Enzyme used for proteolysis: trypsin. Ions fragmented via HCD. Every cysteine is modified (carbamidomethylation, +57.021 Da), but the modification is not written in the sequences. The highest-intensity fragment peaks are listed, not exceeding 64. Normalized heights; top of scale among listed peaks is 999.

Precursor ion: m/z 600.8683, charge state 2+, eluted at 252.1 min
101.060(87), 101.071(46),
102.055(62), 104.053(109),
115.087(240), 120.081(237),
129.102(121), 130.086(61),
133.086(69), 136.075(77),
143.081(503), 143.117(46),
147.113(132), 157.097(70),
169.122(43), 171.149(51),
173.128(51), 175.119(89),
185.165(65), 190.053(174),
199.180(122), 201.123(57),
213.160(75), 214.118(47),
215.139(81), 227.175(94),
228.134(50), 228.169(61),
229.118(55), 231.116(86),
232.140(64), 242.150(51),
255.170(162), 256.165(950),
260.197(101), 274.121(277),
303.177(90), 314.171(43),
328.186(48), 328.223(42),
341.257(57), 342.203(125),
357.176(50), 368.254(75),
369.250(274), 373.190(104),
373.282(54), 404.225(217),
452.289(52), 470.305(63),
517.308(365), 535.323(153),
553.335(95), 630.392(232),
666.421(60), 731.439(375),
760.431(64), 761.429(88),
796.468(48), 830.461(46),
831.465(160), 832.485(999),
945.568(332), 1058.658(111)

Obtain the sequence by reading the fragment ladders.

Converting the precursor at m/z 600.8683 (2+) to neutral mass gives 1199.722 Da.

y ladder, starting at 19.018 for water plus a proton, read from the C-terminus:
y1 175.119: +156.101 = R
y2 232.140: +57.021 = G
y3 303.177: +71.037 = A
y4 404.225: +101.048 = T
y5 517.308: +113.083 = L/I
y6 630.392: +113.084 = L/I
y7 731.439: +101.047 = T
y8 832.485: +101.046 = T
y9 945.568: +113.083 = L/I
y10 1058.658: +113.090 = L/I
MH+ exceeds the last y ion by 142.07, corresponding to a mass that would fit A + A

Take a proton (1.007) as the start and read the b series from the N-terminus:
b? 143.081: +142.074 = a mass that would fit A + A
b? 256.165: +113.084 = L/I
b? 369.250: +113.085 = L/I

Combined: (142.074 Da)LLTTLLTAGR. These steps give only the mass of each gap. Read L as L or I.

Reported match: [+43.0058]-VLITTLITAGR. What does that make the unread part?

The gap of 142.074 is [+43.0058]-V, calculated 142.074.
Total: 1199.724 Da calculated, 1199.722 Da from the precursor.

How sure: very high, 99%
Identified fragments: 115.087: a1 | 143.081: b1 | 175.119: y1 | 199.180: internal-LI-CO | 215.139: internal-IT | 227.175: internal-LI | 228.169: a2 | 232.140: y2 | 256.165: b2 | 303.177: y3 | 328.223: internal-LIT | 341.257: a3 | 369.250: b3 | 404.225: y4 | 452.289: b4-H2O | 517.308: y5 | 553.335: b5-H2O | 630.392: y6 | 666.421: b6-H2O | 731.439: y7 | 832.485: y8 | 945.568: y9 | 1058.658: y10